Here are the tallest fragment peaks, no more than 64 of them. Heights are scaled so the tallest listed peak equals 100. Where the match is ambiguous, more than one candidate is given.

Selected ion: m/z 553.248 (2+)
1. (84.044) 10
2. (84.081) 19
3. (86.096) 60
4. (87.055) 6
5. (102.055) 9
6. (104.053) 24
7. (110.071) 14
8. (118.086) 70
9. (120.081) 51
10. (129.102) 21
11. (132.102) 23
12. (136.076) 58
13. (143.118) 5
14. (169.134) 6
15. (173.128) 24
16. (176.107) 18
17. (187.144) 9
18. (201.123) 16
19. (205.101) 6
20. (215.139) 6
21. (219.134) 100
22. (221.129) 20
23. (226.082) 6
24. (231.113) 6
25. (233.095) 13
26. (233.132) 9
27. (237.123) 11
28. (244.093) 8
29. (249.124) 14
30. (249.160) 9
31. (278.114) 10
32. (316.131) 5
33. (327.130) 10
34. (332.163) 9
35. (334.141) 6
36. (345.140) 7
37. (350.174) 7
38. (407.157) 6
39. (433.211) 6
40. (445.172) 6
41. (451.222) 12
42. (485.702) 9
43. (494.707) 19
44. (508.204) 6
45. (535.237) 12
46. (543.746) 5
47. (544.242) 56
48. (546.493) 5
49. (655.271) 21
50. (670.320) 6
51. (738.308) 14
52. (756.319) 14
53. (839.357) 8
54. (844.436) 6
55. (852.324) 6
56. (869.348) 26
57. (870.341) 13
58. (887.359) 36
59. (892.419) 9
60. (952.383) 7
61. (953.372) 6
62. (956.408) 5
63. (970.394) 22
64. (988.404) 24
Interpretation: FTYNETMTV
Estimated probability: 0.99
Modifications: none | Elemental formula: C49H72N10O17S | Monoisotopic mass: 1104.4798 Da | Backbone bonds with an ion: 5 of 8 | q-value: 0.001 | Measured neutral mass: 1104.481 Da | Order taken from the database: F1-T2, Y3-E5
Peaks accounted for: 118.086 -> y1 | 219.134 -> y2 | 350.174 -> y3 | 451.222 -> y4 | 249.124 -> b2 | 655.271 -> b5 | 756.319 -> b6 | 887.359 -> b7 | 988.404 -> b8 | 201.123 -> y2-H2O | 332.163 -> y3-H2O | 433.211 -> y4-H2O | 839.357 -> y7-H2O | 231.113 -> b2-H2O | 738.308 -> b6-H2O | 869.348 -> b7-H2O | 870.341 -> b7-NH3 | 970.394 -> b8-H2O | 221.129 -> a2 | 544.242 -> precursor-H2O 2+ | 205.101 -> internal TM-CO | 226.082 -> internal NE-H2O | 233.095 -> internal TM | 244.093 -> internal NE | 278.114 -> internal YN | 316.131 -> internal TMT-H2O | 327.130 -> internal NET-H2O | 334.141 -> internal TMT | 345.140 -> internal NET | 407.157 -> internal YNE | 508.204 -> internal TYNE | 84.044 -> immonium E-H2O | 87.055 -> immonium N | 102.055 -> immonium E | 104.053 -> immonium M | 120.081 -> immonium F | 136.076 -> immonium Y

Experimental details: Organism of origin: Homo sapiens. The study characterises the HLA class I immunopeptidome of an Ewing sarcoma cell line expressing HLA-A*02:01 to find presented epitopes of the tumour-associated antigen LOXHD1. Cells were analysed before and after interferon gamma exposure, and the eluted peptides were fractionated into pools before LC-MS. Conditions of this sample: run type: fraction series; strain: SK-N-MC expressing HLA-A*02:01; material: cells; health: Ewing sarcoma; treatment: interferon gamma; dose: 100 IU/mL; time: 24 h; extract: HLA class I peptides (bb7.2 immunoprecipitation); fraction: 9. The spectra come from peptides that were not subjected to protease digestion. The spectra come from Orbitrap Fusion, and fragmentation was by HCD.